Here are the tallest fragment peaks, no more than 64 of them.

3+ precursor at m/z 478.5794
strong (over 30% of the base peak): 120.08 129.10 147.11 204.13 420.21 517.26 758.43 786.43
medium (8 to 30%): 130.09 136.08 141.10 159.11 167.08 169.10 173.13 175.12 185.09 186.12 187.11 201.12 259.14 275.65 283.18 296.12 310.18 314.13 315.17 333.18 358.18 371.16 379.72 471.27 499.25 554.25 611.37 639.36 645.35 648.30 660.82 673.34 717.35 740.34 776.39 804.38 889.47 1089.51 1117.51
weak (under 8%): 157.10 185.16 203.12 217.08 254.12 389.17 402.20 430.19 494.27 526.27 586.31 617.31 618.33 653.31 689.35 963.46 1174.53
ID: LSNRPAFMPSEGK (0.75); alternatively ISNRPAFMPSEGK (0.20)
Measured neutral mass: 1432.716 Da
Peak identities under the best match:
ion	m/z
imm. F	120.08
y_1-H2O	129.10
y_1-NH3	130.09
int. PA-CO	141.10
y_1	147.11
int. PS-CO	157.10
int. PS-H2O	167.08
int. PA	169.10
a_2	173.13
int. PS	185.09
y_2-H2O	186.12
y_2-NH3	187.11
b_2	201.12
y_2	204.13
int. SE	217.08
y_5 2+	259.14
int. PSE-H2O	296.12
int. PSE	314.13
b_3	315.17
y_3	333.18
int. SNR	358.18
int. PSEG	371.16
y_4-H2O	402.20
y_4	420.21
b_4	471.27
y_5-H2O	499.25
y_5	517.26
a_6	611.37
y_11 2+	617.31
b_6	639.36
y_6	648.30
y_12 2+	660.82
a_7	758.43
b_7	786.43
y_9	963.46

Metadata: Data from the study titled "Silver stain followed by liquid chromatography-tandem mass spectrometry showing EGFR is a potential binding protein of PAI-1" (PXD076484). The sample originates from Homo sapiens. Sample details: strain: Panc-1; material: pancreatic ductal adenocarcinoma cells; treatment: pull-down with bait Flag-PAI-1; extract: anti-Flag immunoprecipitate. The digest was prepared with trypsin. Acquisition details: instrument Q Exactive Plus, fragmentation HCD.